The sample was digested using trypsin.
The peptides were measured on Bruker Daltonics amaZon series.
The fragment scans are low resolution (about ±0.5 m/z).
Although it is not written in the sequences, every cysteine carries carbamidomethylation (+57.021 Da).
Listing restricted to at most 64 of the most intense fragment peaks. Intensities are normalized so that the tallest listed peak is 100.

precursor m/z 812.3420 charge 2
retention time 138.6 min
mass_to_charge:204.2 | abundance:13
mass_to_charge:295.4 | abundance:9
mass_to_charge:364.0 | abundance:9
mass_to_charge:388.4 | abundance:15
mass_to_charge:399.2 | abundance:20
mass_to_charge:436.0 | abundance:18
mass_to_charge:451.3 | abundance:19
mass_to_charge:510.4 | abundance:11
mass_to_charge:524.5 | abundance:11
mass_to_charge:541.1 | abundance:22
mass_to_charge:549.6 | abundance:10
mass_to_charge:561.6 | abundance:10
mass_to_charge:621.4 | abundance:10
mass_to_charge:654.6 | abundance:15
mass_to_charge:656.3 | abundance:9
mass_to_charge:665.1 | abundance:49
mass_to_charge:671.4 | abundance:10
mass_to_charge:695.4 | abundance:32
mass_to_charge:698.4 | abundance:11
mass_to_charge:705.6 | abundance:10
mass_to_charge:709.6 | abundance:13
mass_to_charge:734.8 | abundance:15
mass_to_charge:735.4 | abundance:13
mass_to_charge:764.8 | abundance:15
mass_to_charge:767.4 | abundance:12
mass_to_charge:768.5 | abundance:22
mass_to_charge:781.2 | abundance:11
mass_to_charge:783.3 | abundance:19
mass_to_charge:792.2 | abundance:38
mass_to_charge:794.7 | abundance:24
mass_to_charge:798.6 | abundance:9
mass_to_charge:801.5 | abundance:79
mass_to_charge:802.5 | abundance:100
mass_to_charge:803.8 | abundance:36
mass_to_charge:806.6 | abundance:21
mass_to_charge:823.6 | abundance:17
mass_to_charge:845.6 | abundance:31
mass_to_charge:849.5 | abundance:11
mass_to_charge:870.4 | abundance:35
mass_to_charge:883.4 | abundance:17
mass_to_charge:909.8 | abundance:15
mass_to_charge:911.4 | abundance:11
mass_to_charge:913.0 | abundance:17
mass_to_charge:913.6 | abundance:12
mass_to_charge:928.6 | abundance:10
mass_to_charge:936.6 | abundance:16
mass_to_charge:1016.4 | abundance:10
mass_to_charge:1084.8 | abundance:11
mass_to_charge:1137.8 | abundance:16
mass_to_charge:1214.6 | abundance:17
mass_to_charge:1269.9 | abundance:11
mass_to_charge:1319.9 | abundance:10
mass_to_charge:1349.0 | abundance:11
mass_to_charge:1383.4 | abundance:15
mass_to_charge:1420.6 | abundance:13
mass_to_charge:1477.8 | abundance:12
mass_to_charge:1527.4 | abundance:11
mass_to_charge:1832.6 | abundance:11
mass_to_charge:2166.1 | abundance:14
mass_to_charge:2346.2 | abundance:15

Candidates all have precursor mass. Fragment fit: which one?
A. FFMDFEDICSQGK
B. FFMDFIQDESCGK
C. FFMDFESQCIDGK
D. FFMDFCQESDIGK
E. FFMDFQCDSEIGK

Select B (FFMDFIQDESCGK). Matched b and y ions by option: 7 for A, 12 for B, 7 for C, 8 for D and 7 for E.

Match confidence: 99%
Peaks accounted for: 204.2 (y2); 295.4 (b2); 364.0 (y3); 451.3 (y4); 665.1 (y11^2+); 695.4 (y6); 801.5 (b6); 823.6 (y7); 911.4 (b7-H2O); 936.6 (y8); 1420.6 (b11); 1477.8 (b12)